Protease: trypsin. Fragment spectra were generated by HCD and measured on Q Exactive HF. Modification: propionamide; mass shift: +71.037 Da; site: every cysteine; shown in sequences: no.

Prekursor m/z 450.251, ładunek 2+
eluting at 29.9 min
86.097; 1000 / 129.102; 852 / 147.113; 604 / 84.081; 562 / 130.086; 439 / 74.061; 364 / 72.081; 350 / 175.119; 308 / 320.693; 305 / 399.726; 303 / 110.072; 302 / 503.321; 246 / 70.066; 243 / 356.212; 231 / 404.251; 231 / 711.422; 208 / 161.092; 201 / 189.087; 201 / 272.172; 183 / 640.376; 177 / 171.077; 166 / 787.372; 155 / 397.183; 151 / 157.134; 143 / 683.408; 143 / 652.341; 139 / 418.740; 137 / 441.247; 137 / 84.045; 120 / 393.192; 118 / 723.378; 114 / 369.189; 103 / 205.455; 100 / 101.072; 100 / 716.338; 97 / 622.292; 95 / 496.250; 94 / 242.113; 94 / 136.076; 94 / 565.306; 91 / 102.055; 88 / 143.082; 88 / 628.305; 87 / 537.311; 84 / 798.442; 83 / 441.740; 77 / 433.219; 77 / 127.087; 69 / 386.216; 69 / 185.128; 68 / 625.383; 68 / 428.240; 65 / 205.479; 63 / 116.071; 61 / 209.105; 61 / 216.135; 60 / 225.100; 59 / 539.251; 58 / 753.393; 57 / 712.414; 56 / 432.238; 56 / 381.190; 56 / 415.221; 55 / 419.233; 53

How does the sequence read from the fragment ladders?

Precursor: m/z 450.251; charge: 2+; neutral mass: 898.487 Da.

Here is the y series, read from the C-terminus and starting from water plus a proton (19.018):
y1 147.113: +128.095 = K
y ion 404.251: +257.138 = a gap (could be E + K, or R + T, in either order)
y ion 503.321: +99.070 = V
y ion 640.376: +137.055 = H
y ion 711.422: +71.046 = A
y ion 798.442: +87.020 = S
MH+ exceeds the last y ion by 101.05, corresponding to T

b ions: N-terminus first, starting mass one proton (1.007):
b2 189.087: +188.080 = a gap (could be G + M, or S + T, in either order)
b4 397.183: +208.096 = a gap (could be A + H, in either order)
b5 496.250: +99.067 = V
b ion 753.393: +257.143 = a gap (could be E + K, or R + T, in either order)
From the final b ion to the full peptide (MH+, water subtracted): 128.09 = K

Sequence with mass gaps: TSAHV{257.143}K.

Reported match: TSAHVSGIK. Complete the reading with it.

257.143: SGI, 257.138 by calculation
The whole peptide comes to 898.487 Da, against 898.487 measured.

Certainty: secure, 99%
Marked peaks: 147.113 (y1); 404.251 (y4); 503.321 (y5); 640.376 (y6); 320.693 (y6²⁺); 711.422 (y7); 356.212 (y7²⁺); 798.442 (y8); 399.726 (y8²⁺); 189.087 (b2); 397.183 (b4); 496.250 (b5); 753.393 (b8); 129.102 (y1-H2O); 130.086 (y1-NH3); 171.077 (b2-H2O); 242.113 (b3-H2O); 622.292 (b7-H2O); 74.061 (a1); 161.092 (a2); 369.189 (a4); 441.247 (precursor-H2O²⁺); 441.740 (precursor-NH3²⁺); 209.105 (internal AH); 381.190 (internal HVSG); 72.081 (imm(V)); 84.081 (imm(K-NH3)); 86.097 (imm(L/I)); 110.072 (imm(H))